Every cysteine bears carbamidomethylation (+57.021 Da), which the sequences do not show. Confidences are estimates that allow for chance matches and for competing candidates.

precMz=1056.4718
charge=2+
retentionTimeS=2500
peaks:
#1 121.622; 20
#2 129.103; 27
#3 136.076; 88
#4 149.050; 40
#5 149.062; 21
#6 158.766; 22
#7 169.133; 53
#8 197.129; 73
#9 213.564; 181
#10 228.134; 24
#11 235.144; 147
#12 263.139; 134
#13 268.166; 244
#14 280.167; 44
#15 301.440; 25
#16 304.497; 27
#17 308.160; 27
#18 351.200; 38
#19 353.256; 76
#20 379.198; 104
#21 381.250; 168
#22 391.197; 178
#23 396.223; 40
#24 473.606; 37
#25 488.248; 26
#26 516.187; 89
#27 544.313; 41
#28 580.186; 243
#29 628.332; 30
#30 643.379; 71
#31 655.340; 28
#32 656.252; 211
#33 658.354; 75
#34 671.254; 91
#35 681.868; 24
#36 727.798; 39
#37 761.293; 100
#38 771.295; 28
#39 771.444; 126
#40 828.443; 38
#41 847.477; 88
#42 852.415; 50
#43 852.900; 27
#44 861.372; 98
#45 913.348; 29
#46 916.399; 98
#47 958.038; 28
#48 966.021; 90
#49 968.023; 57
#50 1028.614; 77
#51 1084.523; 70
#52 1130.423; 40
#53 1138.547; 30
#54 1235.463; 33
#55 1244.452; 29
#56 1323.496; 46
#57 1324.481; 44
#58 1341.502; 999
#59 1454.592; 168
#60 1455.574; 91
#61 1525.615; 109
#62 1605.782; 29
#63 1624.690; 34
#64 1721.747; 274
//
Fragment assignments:
| m/z | ion |
|---|---|
| 656.252 | y5 |
| 913.348 | y8 +AAD |
| 1130.423 | y10 +GC |
| 1244.452 | y11 +N |
| 1341.502 | y12 +P |
| 671.254 | y12 2+ |
| 1454.592 | y13 +L |
| 727.798 | y13 2+ |
| 1525.615 | y14 +A |
| 1624.690 | y15 +V |
| 1721.747 | y16 +P |
| 861.372 | y16 2+ |
| 263.139 | b2 +YV |
| 391.197 | b3 +Q |
| 488.248 | b4 +P |
| 658.354 | b6 +VA |
| 771.444 | b7 +L |
| 1323.496 | y12-H2O |
| 1324.481 | y12-NH3 |
| 916.399 | y17-H2O 2+ |
| 235.144 | a2 |
| 169.133 | int PV-CO |
| 197.129 | int PV |
| 228.134 | int VQ |
| 268.166 | int PVA |
| 381.250 | int PVAL |
| 396.223 | int QPVA |
| 136.076 | immonium Y |
First choice: YVQPVALPNGCAADGTM[Dioxidation]CR
Posterior probability: 0.85
Other possibilities: none in contention
Cleavages seen: 10 of 18; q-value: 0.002

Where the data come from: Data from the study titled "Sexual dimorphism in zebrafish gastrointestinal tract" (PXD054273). Species: Danio rerio. Sample details: material: gastrointestinal tract. Enzymatic digestion was performed using trypsin. Instrument: Q Exactive HF; fragmentation: HCD.